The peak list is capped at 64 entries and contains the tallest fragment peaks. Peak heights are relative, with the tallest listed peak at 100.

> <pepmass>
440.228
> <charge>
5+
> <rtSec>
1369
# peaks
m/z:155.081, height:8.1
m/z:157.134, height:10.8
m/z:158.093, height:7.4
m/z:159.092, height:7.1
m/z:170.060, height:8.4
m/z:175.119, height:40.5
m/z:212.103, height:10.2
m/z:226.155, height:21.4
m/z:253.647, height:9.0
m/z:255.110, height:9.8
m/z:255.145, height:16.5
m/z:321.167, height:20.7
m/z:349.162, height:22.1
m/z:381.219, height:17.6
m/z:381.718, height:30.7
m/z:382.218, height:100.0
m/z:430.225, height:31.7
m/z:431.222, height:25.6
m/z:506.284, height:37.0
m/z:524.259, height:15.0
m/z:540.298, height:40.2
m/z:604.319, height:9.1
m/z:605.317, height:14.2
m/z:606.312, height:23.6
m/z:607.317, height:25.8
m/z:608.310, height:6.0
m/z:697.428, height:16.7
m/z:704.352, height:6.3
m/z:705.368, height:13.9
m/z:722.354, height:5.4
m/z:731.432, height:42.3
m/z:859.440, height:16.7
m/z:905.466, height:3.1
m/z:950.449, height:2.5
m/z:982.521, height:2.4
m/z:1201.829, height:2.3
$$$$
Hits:
1. PGGPKPGGGPGMGAPGGHPKPPHR [probable]
PTMs: none; Chemical formula: C96H149N33O25S; Theoretical neutral mass: 2196.1123 Da; Matched intensity: 49%; Bond coverage: 11 of 23; Protein's organism: Mus musculus; Neutral mass: 2196.104 Da
Peaks accounted for:
155.081  b2
158.093  y1-NH3
175.119  y1
212.103  b3
226.155  internal PK
253.647  y4^2
349.162  internal PGGH
430.225  b11^2
506.284  y4
524.259  b13^2
540.298  y10^2
604.319  y12^2
608.310  b15^2
705.368  b9
731.432  y6
859.440  b11
982.521  y9

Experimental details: The origin of the sample is Mus musculus. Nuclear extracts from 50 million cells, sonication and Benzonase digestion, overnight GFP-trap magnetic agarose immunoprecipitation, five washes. Recorded for this sample: material: nuclear extract; extract: GFP-trap immunoprecipitate. Enzyme used for proteolysis: trypsin. Precursors were fragmented using HCD; instrument: Q Exactive HF-X.